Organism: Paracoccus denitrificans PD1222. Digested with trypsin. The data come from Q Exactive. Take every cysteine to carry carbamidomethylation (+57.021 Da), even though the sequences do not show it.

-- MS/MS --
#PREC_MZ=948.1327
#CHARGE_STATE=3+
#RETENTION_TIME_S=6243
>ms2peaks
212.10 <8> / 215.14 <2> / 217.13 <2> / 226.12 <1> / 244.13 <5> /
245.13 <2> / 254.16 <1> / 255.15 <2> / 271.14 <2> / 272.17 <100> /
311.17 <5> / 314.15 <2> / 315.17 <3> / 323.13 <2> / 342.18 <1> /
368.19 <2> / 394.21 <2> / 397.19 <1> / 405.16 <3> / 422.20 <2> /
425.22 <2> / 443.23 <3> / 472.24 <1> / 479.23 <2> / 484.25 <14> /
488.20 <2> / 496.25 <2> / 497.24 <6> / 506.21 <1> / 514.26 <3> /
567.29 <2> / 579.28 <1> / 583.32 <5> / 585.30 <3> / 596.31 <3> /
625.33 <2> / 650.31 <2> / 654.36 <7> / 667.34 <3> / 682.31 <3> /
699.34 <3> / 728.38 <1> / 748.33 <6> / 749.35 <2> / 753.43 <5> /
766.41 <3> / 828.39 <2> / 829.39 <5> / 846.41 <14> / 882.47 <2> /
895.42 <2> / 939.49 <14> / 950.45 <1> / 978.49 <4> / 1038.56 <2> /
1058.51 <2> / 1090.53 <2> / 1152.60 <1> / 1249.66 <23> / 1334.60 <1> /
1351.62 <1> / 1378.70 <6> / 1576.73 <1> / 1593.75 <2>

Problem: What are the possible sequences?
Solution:
1) TAAAQAANFPFCTIEPNVGEVAVPDPR: 0.99

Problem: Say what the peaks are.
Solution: y2+ (272.17) | y12+ (1249.66) | b9+ (846.41) | y4+ (484.25) | y9+ (939.49) | int. PN (212.10) | y6+ (654.36) | y13+ (1378.70) | b6-NH3+ (497.24) | int. PFCTIE (748.33) | y5+ (583.32) | int. PNV (311.17) | b3+ (244.13) | y7+ (753.43) | b9-NH3+ (829.39) | b4+ (315.17) | b6+ (514.26) | b7+ (585.30) | b8+ (699.34) | b8-NH3+ (682.31) | b5+ (443.23) | int. PNVGEV (596.31) | int. PFC (405.16) | int. AAQ (271.14) | b15+ (1593.75) | b6-H2O+ (496.25) | b9-H2O+ (828.39) | int. FP (245.13) | y10+ (1038.56) | y2-NH3+ (255.15) | int. FP-CO (217.13) | y8+ (882.47) | b11+ (1090.53) | int. TI (215.14) | b5-H2O+ (425.22) | int. PNVG (368.19) | y12++ (625.33) | b7-H2O+ (567.29) | int. PFCT (506.21) | b13-NH3+ (1334.60) | int. AAAQ (342.18) | y11+ (1152.60) | b3-H2O+ (226.12) | b13+ (1351.62) | b15-NH3+ (1576.73) | y2-H2O+ (254.16)

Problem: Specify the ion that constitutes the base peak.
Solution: That's y2+ at m/z 272.17, in other words the last 2 residues (PR), charge 1+.

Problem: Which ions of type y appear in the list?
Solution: y2, y4, y5, y6, y7, y8, y9, y10, y11, y12 and y13.

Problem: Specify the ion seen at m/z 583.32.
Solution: That's y5+ at m/z 583.32, in other words the last 5 residues (VPDPR), charge 1+.

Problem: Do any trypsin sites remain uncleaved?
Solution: Zero missed sites.